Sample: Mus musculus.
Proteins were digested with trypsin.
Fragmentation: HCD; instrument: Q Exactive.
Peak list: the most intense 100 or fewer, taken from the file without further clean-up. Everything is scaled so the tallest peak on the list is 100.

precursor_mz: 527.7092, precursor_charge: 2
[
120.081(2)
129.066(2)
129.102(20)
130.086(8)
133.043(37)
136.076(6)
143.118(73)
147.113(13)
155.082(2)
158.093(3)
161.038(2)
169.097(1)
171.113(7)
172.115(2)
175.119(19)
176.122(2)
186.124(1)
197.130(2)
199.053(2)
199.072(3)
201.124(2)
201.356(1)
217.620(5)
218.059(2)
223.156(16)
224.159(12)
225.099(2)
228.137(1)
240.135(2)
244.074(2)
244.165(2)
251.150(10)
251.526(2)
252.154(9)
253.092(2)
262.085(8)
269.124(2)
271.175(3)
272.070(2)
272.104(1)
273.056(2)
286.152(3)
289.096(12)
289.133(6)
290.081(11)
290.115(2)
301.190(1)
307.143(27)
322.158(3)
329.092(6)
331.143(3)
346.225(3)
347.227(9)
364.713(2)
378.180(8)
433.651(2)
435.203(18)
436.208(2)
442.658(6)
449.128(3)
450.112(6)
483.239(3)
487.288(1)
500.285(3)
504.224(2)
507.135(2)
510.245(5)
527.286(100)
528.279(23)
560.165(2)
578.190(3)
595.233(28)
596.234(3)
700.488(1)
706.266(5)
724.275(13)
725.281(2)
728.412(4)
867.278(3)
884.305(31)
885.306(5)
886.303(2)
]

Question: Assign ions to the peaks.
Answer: 147.113 [y1 +K], 307.143 [y2 +C(+57.02)], 378.180 [y3 +A], 435.203 [y4 +G], 595.233 [y5 +C(+57.02)], 724.275 [y6 +E], 884.305 [y7 +C(+57.02)], 442.658 [y7²⁺], 171.113 [b2 +GI], 331.143 [b3 +C(+57.02)], 129.102 [y1-H2O], 130.086 [y1-NH3], 289.133 [y2-H2O], 290.115 [y2-NH3], 706.266 [y6-H2O], 867.278 [y7-NH3], 433.651 [y7-H2O²⁺], 143.118 [a2], 129.066 [internal-GA], 218.059 [internal-C(+57.02)G], 262.085 [internal-C(+57.02)E-CO], 272.070 [internal-C(+57.02)E-H2O], 289.096 [internal-C(+57.02)GA], 290.081 [internal-C(+57.02)E], 449.128 [internal-C(+57.02)GAC(+57.02)], 450.112 [internal-C(+57.02)EC(+57.02)], 507.135 [internal-C(+57.02)EC(+57.02)G], 133.043 [Imm-C(cam)], 172.115 [b2 M+1], 436.208 [y4 M+1], 596.234 [y5 M+1], 725.281 [y6 M+1], 885.306 [y7 M+1], 886.303 [y7 M+2]

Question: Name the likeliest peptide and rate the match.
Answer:
1. GIC(+57.02)EC(+57.02)GAC(+57.02)K (0.99)

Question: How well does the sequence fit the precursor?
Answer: Theoretical m/z 527.7094; mass error -0.3 ppm.

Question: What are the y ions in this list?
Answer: y1, y2, y3, y4, y5, y6 and y7.